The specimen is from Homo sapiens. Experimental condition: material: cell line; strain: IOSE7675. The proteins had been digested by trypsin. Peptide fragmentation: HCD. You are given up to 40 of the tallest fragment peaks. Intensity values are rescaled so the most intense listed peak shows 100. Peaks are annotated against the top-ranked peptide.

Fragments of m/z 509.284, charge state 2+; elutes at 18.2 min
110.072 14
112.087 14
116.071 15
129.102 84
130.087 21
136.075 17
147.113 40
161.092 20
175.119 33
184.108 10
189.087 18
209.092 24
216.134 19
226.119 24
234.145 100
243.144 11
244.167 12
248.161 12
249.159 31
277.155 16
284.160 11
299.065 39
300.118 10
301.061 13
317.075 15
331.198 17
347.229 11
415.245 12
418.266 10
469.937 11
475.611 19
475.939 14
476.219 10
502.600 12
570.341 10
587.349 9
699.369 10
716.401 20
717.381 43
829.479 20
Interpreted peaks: [(147.11, "y1+ +K"), (234.15, "y2+ +S"), (331.20, "y3+ +P"), (587.35, "y5+ +QK"), (716.40, "y6+ +E"), (829.48, "y7+ +L"), (415.25, "y7++"), (189.09, "b2+ +ST"), (129.10, "y1-H2O+"), (130.09, "y1-NH3+"), (216.13, "y2-H2O+"), (699.37, "y6-NH3+"), (284.16, "b3-H2O+"), (161.09, "a2+")]
Proposed sequence: STLEQKPSK, 0.99
Modifications: none
Calculated mass: 1016.5502 Da
Bond coverage: 6 of 8
From protein: CD2-associated protein (CD2AP, Q9Y5K6)